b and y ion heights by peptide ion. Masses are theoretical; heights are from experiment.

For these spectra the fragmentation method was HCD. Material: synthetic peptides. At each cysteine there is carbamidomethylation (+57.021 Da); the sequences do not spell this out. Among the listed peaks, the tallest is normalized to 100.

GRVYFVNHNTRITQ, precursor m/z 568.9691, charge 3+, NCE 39
147.076 48 y1
214.130 22 b2
248.124 28 y2
312.169 3 b5++
313.198 15 b3
361.208 3 y3
361.703 1 b6++
435.233 21 y7++
476.262 62 b4
487.254 15 b8++
517.309 11 y4
544.275 8 b9++
594.799 3 b10++
615.323 3 y10++
618.357 50 y5
623.330 100 b5
672.850 8 b11++
722.398 33 b6
729.392 1 b12++
732.400 90 y6
824.439 2 y13++
836.441 68 b7
869.459 23 y7
973.500 3 b8
983.502 15 y8
1082.570 3 y9
1188.591 2 b10

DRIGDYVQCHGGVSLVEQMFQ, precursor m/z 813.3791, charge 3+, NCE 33
147.076 100 y1
272.135 3 b2
294.145 62 y2
425.185 6 y3
442.241 2 b4
553.244 3 y4
557.268 23 b5
622.777 8 b10++
651.288 9 b11++
679.799 29 b12++
720.331 7 b6
729.333 52 b13++
772.849 55 b14++
819.400 10 b7
829.391 60 b15++
878.925 66 b16++
943.447 48 b17++
947.458 8 b8
998.948 3 y17++
1007.476 49 b18++
1072.996 8 b19++
1107.489 10 b9
1244.548 8 b10

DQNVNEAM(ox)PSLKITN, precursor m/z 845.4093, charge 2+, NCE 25
133.061 12 y1
234.108 33 y2
244.093 42 b2
347.193 7 y3
358.136 45 b3
457.204 40 b4
475.287 27 y4
571.247 6 b5
588.372 6 y5
617.311 1 y11++
666.845 1 y12++
672.317 3 b12++
675.404 4 y6
700.290 15 b6
723.867 6 y13++
728.859 8 b13++
771.327 13 b7
772.456 100 y7
779.383 18 b14++
787.896 2 y14++
918.362 29 b8
919.492 20 y8
990.529 24 y9
1119.571 11 y10
1215.531 6 b11
1233.614 35 y11
1332.683 4 y12
1446.726 4 y13
1456.710 5 b13

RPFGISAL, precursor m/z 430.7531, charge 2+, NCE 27
132.102 59 y1
203.139 26 y2
254.161 6 b2
290.171 6 y3
329.687 7 b6++
365.206 11 b7++
401.230 3 b3
458.251 8 b4
571.335 32 b5
658.367 57 b6
729.404 100 b7

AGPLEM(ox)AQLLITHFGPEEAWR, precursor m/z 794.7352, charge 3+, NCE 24
226.119 18 b3
339.203 8 b4
468.245 13 b5
564.765 10 y9++
615.281 21 b6
671.831 23 y11++
686.318 3 b7
696.371 10 b13++
728.373 18 y12++
769.905 8 b14++
784.915 13 y13++
787.373 10 y6
798.416 3 b15++
844.395 18 y7
848.944 15 y14++
884.462 33 y15++
927.460 3 b9
957.980 67 y16++
991.463 15 y8
1022.501 100 y17++
1040.544 5 b10
1079.043 23 y18++
1127.570 5 y19++
1128.522 8 y9

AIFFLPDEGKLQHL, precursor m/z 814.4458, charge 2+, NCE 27
185.128 12 b2
269.161 9 y2
332.197 43 b3
397.219 2 y3
479.265 46 b4
510.303 3 y4
518.775 17 y9++
575.317 10 y10++
592.349 12 b5
648.851 6 y11++
695.420 4 y6
722.385 16 y12++
748.898 3 b13++
778.927 1 y13++
824.462 6 y7
939.489 3 y8
1036.542 100 y9
1149.626 14 y10
1296.695 8 y11
1359.731 3 b12
1443.763 3 y12

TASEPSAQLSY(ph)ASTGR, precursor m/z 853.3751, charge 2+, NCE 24
173.092 5 b2
232.140 2 y2
260.124 3 b3
333.188 2 y3
389.167 9 b4
420.220 4 y4
486.219 1 b5
491.257 5 y5
573.251 2 b6
644.289 3 b7
659.295 100 y12++
723.817 7 y13++
734.287 5 y6
767.333 14 y14++
772.347 3 b8
802.851 2 y15++
821.319 16 y7
885.431 4 b9
934.403 15 y8
972.463 1 b10
1062.462 6 y9
1133.499 6 y10
1220.531 4 y11
1286.530 1 b12
1317.583 34 y12
1533.658 1 y14

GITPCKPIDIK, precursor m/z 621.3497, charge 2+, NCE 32
147.113 39 y1
171.113 54 b2
260.197 96 y2
272.160 25 b3
375.224 8 y3
437.247 8 y7++
485.773 100 y8++
488.308 4 y4
536.297 41 y9++
585.361 48 y5
713.456 18 y6
873.486 17 y7
970.539 89 y8
982.503 31 b9
1071.587 15 y9
1095.587 4 b10